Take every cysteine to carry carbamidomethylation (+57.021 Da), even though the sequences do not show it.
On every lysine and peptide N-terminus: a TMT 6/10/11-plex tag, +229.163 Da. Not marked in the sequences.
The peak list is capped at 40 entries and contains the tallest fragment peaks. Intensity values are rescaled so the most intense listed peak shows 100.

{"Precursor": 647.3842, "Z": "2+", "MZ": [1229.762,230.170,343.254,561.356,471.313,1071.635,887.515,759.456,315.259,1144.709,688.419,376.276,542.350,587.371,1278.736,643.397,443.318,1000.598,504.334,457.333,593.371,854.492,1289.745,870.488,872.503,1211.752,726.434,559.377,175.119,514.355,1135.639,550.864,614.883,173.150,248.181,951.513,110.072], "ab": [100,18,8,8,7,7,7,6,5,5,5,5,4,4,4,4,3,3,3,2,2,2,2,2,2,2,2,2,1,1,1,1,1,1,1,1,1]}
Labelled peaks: 376.276 = y1+ +K; 504.334 = y2+ +Q; 951.513 = y6+; 343.254 = b1+ +L; 471.313 = b2+ +Q; 542.350 = b3+ +A; 643.397 = b4+ +T; 587.371 = y3-CH4SO+; 688.419 = y4-CH4SO+; 759.456 = y5-CH4SO+; 887.515 = y6-CH4SO+; 726.434 = b5-CH4SO+; 854.492 = b6-CH4SO+; 315.259 = a1+; 443.318 = a2+; 514.355 = a3+; 230.170 = intact tag
Call: LQATM(ox)QK
Estimated confidence: confident
Formula: C50[13C]8H102N12[15N]2O16S
Calculated monoisotopic mass: 1292.7528 Da
Precursor error: +0.8 ppm
Explained intensity: 36%
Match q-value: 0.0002
Neutral mass: 1292.754 Da
Order taken from the database: none

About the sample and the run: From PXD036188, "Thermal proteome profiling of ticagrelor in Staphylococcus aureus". Organism of origin: Staphylococcus aureus. Peptides were generated by digestion with trypsin. Run on Q Exactive.